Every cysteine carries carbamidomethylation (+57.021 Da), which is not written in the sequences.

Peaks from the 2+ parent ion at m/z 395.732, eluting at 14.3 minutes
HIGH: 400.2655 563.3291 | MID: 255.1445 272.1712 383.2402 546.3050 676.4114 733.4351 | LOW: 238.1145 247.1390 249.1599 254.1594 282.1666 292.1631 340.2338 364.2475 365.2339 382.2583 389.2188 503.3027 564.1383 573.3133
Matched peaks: y2 at 272.1712, y3 at 400.2655, y4 at 563.3291, y4^2 at 282.1666, y5 at 676.4114, y6 at 733.4351, y2-H2O at 254.1594, y2-NH3 at 255.1445, y3-H2O at 382.2583, y3-NH3 at 383.2402, y4-NH3 at 546.3050, YK internal at 292.1631, YKP internal at 389.2188
Best hit: GGLYKPR - firm
Modifications: none
Chemical formula: C36H59N11O9
Calculated mass: 789.4497 Da
Matched intensity: 93%
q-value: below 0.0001
Source protein: Polyferredoxin protein fixG (fixG, A0A0H3C861)
Location: 31-37
Precursor neutral mass: 789.449 Da

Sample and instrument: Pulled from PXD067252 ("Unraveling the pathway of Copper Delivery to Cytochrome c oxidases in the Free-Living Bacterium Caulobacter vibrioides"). Source species: Caulobacter vibrioides NA1000. The sample: strain: NA1000; material: whole cells. For digestion, trypsin was used. The instrument used was timsTOF Pro.